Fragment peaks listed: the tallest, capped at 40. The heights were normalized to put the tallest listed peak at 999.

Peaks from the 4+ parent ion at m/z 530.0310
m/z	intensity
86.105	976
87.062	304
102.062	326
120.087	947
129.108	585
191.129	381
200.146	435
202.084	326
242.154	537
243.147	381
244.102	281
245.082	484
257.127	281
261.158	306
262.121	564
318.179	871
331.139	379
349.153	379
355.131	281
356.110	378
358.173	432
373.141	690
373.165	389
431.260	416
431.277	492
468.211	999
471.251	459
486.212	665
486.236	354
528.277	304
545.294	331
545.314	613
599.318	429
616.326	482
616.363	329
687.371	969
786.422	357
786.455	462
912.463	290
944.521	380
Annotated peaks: internal-NS (202.08); internal-AVA (242.15); y2-H2O+ (243.15); b2+ (244.10); internal-DE (245.08); internal-AAN (257.13); y2+ (261.16); internal-FN (262.12); y3+ (318.18); internal-FNS-H2O (331.14); internal-FNS (349.15); b3-H2O+ (355.13); b3-NH3+ (356.11); b3+ (373.14); y4+ (431.26); b4-H2O+ (468.21); internal-DELL (471.25); b4+ (486.21); y5-NH3+ (528.28); y5+ (545.31); b5+ (599.32); y6+ (616.33); y7+ (687.37); y8+ (786.46); b8+ (912.46); y10+ (944.52)
Interpretation: QDELLLEAFNSAVAANIGNK 0.99
Modifications: none
Formula: C92H149N25O32
Theoretical neutral mass: 2116.0800 Da
Error: +7.0 ppm
Share of listed intensity explained: 66%
Bonds covered: 13 of 19
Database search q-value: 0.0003
Observed mass: 2116.095 Da

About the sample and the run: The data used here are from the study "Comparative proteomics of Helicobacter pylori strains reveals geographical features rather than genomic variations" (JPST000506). Sample details: organism: Helicobacter pylori. Cleaved with trypsin.